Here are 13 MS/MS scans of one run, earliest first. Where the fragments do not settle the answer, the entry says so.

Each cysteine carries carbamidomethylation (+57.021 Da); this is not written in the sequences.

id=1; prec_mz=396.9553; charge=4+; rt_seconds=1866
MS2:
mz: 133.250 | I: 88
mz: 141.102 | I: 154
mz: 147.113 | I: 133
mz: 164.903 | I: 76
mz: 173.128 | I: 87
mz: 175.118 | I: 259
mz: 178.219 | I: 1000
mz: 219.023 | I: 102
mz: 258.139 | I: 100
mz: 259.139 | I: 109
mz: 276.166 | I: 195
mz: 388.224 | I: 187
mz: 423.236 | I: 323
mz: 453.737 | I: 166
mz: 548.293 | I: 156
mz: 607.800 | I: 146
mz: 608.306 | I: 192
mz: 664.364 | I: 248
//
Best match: K(gg)QHRPSNAEFTR
How sure: 0.90
Alternatives: none found
Mods: a diglycine remnant of ubiquitin on K1
Intensity explained: 40%
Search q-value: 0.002
Observed mass: 1583.792 Da
Peak annotations: 175.118 = y_1, 259.139 = y_2-NH3, 276.166 = y_2, 423.236 = y_3, 607.800 = y_10 2+, 608.306 = y_10 2+ 13C, 664.364 = b_4

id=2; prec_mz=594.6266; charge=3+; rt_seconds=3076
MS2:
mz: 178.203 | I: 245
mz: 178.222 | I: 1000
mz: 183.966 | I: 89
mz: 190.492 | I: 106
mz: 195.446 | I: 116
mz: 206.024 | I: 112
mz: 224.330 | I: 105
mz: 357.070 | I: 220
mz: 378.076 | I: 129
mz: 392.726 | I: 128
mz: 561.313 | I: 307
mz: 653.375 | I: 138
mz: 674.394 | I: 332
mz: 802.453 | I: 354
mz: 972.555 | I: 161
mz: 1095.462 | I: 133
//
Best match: TTCSCSLAVQLSK(gg)GR
How sure: 0.90
Alternatives: none found
Mods: a diglycine remnant of ubiquitin on K13
Intensity explained: 35%
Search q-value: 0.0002
Observed mass: 1780.858 Da
Peak annotations: 392.726 = y_6-H2O 2+, 561.313 = y_4, 674.394 = y_5, 802.453 = y_6, 972.555 = y_8

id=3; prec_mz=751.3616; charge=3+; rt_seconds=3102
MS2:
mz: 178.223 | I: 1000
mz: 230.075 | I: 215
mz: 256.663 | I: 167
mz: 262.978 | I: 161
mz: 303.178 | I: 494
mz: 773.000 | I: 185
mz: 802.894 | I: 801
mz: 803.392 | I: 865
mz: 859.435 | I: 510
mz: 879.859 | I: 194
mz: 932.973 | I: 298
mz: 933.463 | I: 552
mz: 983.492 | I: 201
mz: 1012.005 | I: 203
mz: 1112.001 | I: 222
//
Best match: NDGTFIGYK(gg)ERPQDVDQR
How sure: 0.90
Alternatives: none found
Mods: a diglycine remnant of ubiquitin on K9
Intensity explained: 59%
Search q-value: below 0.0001
Observed mass: 2251.063 Da
Peak annotations: 230.075 = b_2, 303.178 = y_2, 802.894 = y_12 2+, 803.392 = y_12 2+ 13C, 859.435 = y_13 2+, 932.973 = y_14 2+, 983.492 = y_15 2+, 1012.005 = y_16 2+

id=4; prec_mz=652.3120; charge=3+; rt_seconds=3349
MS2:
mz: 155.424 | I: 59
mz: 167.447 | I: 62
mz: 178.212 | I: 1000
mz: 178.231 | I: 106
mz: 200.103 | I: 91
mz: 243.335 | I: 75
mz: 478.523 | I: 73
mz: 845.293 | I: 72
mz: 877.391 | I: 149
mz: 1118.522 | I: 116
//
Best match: AQMTK(gg)YLQSNSNNWR
How sure: 0.60
Alternatives: none found
Observed mass: 1953.914 Da
Peak annotations: 200.103 = b_2, 877.391 = y_7, 1118.522 = y_9

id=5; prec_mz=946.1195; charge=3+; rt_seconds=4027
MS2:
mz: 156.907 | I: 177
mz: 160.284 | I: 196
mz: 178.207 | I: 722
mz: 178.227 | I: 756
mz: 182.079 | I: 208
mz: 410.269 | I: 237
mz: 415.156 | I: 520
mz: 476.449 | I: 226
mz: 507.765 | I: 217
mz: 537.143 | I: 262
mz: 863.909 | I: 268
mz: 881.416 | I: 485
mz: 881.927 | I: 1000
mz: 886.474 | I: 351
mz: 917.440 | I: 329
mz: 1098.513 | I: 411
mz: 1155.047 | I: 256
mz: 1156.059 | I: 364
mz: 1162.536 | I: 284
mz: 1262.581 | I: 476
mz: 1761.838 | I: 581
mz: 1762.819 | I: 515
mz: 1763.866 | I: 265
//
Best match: DNQGILYEAAPTSTLTCDSGPQK(gg)QK
How sure: 0.60
Alternatives: DNQGILYEAAPTSTLTCDSGPQKQK(gg), 0.30
The site of the modification is ambiguous.
Observed mass: 2835.337 Da
Peak annotations (best match): 415.156 = b_4, 881.416 = y_15 2+, 886.474 = y_7, 1098.513 = y_19 2+, 1155.047 = y_20 2+, 1262.581 = y_10, 1761.838 = y_15

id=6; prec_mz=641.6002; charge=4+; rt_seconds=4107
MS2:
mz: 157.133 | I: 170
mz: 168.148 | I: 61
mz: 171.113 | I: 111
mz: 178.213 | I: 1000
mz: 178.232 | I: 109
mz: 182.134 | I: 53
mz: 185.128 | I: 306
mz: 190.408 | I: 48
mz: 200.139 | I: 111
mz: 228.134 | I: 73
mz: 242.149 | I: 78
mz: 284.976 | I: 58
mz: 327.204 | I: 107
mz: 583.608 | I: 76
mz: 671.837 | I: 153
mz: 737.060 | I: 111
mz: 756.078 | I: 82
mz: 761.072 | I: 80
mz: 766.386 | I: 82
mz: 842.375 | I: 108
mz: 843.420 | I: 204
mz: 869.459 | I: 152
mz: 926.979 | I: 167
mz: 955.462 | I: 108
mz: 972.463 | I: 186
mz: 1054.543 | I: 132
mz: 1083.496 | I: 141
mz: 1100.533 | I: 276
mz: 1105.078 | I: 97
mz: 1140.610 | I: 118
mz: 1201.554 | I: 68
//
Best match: IAVAAASKPAVEIK(gg)QEGDTFYIK
How sure: 0.50
Alternatives: IAVAAASK(gg)PAVEIKQEGDTFYIK, 0.40
The site of the modification is ambiguous.
Observed mass: 2562.372 Da
Peak annotations (best match): 157.133 = a_2, 185.128 = b_2, 242.149 = internal-AVA, 671.837 = y_10 2+, 737.060 = y_19 3+, 843.420 = y_7, 972.463 = y_8, 1083.496 = y_9-NH3, 1100.533 = y_9, 1105.078 = y_19 2+, 1140.610 = y_20 2+

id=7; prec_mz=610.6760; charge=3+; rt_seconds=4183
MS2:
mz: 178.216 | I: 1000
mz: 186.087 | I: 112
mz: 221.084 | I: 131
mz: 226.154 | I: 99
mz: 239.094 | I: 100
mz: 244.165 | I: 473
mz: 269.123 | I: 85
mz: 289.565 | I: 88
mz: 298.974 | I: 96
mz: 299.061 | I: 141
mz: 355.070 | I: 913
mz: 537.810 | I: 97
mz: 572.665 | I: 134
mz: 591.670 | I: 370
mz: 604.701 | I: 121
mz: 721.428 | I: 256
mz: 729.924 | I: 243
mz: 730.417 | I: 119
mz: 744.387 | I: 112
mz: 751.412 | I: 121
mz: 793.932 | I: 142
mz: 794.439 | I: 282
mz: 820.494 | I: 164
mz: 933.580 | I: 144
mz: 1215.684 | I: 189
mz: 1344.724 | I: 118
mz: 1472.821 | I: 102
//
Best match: K(gg)ELQTFIDRLEVPK
How sure: 0.90
Alternatives: none found
Mods: a diglycine remnant of ubiquitin on K1
Intensity explained: 23%
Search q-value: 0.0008
Observed mass: 1829.006 Da
Peak annotations: 226.154 = y_2-H2O, 244.165 = y_2, 729.924 = y_12 2+, 744.387 = b_11 2+, 793.932 = b_12 2+, 794.439 = y_13 2+

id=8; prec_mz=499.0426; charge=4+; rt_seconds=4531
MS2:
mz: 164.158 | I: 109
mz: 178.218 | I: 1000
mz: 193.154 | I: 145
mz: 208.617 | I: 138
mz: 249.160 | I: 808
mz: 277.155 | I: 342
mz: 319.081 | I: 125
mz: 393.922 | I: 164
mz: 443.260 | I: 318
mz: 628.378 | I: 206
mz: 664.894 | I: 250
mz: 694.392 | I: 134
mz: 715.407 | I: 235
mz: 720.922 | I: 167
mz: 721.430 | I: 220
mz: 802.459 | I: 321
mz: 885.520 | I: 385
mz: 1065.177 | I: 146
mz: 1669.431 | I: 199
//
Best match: IYLYLTK(gg)VGISPDKLR
How sure: 0.90
Alternatives: none found
Mods: a diglycine remnant of ubiquitin on K7
Intensity explained: 55%
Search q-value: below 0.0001
Observed mass: 1992.141 Da
Peak annotations: 249.160 = a_2, 277.155 = b_2, 443.260 = y_8 2+, 628.378 = y_5, 715.407 = y_6, 720.922 = y_12 2+, 721.430 = y_12 2+ 13C, 802.459 = y_13 2+, 885.520 = y_8

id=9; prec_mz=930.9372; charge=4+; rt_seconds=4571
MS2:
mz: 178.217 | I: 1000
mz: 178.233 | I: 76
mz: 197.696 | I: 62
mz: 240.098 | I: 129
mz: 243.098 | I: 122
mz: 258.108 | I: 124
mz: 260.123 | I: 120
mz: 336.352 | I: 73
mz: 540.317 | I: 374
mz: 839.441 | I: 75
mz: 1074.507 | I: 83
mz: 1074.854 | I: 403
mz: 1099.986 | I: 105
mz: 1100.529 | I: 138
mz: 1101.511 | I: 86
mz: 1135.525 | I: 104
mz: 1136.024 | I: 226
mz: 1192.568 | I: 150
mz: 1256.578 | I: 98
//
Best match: (ac)-AEQEPTAEQLAQIAAENEEDEHSVNYK(gg)PPAQK
How sure: 0.60
Alternatives: none found
Observed mass: 3719.720 Da
Peak annotations: 243.098 = b_2, 540.317 = y_5, 1074.507 = y_28 3+, 1135.525 = y_19 2+, 1136.024 = y_19 2+ 13C

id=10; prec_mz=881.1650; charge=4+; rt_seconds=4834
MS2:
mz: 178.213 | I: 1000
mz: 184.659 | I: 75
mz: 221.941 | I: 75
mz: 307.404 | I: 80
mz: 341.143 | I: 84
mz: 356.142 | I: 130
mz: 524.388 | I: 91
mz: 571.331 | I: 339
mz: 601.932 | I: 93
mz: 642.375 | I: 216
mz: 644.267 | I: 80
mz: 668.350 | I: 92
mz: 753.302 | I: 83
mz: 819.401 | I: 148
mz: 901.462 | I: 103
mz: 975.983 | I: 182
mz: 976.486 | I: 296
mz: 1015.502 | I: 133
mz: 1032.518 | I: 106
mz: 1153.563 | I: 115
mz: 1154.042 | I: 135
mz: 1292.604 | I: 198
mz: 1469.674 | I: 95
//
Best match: NSSAQAFLGPENPEEPYLDGINYNCVAPGK(gg)R
How sure: 0.90
Alternatives: none found
Mods: a diglycine remnant of ubiquitin on K30
Intensity explained: 46%
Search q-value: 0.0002
Observed mass: 3520.631 Da
Peak annotations: 341.143 = internal-PEN, 571.331 = y_4, 642.375 = y_5, 819.401 = b_8, 901.462 = y_7, 975.983 = y_16 2+, 976.486 = y_16 2+ 13C, 1015.502 = y_8, 1153.563 = y_19 2+, 1292.604 = y_10

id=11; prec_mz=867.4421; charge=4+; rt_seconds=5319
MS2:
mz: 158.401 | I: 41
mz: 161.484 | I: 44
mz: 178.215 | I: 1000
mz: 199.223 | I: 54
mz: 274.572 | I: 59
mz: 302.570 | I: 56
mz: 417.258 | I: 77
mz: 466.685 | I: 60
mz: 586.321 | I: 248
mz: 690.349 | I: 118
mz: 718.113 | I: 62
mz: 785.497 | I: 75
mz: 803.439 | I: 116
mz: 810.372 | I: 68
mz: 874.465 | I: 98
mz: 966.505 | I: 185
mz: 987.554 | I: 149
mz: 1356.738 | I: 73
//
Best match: KSEAAVPPWVDTNDEETIQQQILALSADK(gg)R
How sure: 0.90
Alternatives: none found
Mods: a diglycine remnant of ubiquitin on K29
Intensity explained: 41%
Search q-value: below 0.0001
Observed mass: 3465.739 Da
Peak annotations: 417.258 = y_2, 586.321 = b_6, 690.349 = y_5, 803.439 = y_6, 874.465 = y_7, 966.505 = b_9, 987.554 = y_8, 1356.738 = y_11

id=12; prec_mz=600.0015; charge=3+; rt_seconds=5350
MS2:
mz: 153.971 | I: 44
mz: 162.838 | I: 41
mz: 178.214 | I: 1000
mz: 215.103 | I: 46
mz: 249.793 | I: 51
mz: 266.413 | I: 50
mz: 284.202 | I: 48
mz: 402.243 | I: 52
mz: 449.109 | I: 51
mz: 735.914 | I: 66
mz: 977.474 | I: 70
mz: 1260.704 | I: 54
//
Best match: VDLPLAVLSK(gg)MDINR
How sure: 0.90
Alternatives: none found
Mods: a diglycine remnant of ubiquitin on K10
Intensity explained: 15%
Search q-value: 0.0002
Observed mass: 1796.983 Da
Peak annotations: 215.103 = b_2, 402.243 = y_3, 735.914 = y_12 2+, 977.474 = y_7

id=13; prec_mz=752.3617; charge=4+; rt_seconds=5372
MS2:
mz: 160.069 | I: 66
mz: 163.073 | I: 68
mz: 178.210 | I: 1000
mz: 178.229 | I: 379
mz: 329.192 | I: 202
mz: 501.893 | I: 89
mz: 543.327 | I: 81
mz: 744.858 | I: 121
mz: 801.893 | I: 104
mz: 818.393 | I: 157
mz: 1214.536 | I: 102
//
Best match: DHMK(gg)IAQQFFQLVGGSASECDTIPGR
How sure: 0.60
Alternatives: none found
Observed mass: 3005.418 Da
Peak annotations: 329.192 = y_3, 543.327 = y_5, 744.858 = b_11 2+, 818.393 = y_7

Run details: Organism(s): Homo sapiens. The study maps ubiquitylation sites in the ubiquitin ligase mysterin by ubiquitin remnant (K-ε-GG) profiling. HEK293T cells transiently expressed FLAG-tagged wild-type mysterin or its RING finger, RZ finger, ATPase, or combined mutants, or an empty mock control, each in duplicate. Sample details: strain: HEK293T; material: cells; genotype: mysterin ATPase mutant (K2426A/K2775A) overexpression; extract: K-ε-GG ubiquitin remnant peptide enrichment. The digestion used trypsin. Spectra were recorded on Orbitrap Fusion Lumos using HCD fragmentation.